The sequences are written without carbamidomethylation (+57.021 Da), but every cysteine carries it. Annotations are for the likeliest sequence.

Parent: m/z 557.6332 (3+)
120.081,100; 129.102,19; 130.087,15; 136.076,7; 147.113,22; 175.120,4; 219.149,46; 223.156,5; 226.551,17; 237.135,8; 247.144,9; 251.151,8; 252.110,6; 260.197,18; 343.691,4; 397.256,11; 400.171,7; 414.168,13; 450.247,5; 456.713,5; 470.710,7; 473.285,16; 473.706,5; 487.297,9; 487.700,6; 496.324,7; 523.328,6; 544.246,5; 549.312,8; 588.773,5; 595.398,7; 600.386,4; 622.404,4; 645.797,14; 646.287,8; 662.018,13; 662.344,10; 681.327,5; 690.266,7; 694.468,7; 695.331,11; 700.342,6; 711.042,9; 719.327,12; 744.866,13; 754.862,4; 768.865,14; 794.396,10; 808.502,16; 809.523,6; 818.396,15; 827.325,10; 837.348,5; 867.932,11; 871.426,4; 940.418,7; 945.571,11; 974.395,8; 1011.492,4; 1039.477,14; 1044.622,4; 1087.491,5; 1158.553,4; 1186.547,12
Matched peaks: y1+ +R (175.120), y4+ +ALQ (487.297), y5+ +I (600.386), b8+ (871.426)
ID: LGNRSDLDEAIALQR (medium) or VAGYRIDVEGDVHIK (very low)
The evidence is split between these peptides.
Measured neutral mass: 1669.878 Da

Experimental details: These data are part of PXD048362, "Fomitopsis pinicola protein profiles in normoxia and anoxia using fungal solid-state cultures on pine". Organism of origin: Fomitopsis pinicola. Digestion protease: trypsin. The experiment used Orbitrap Exploris 480 as its mass spectrometer.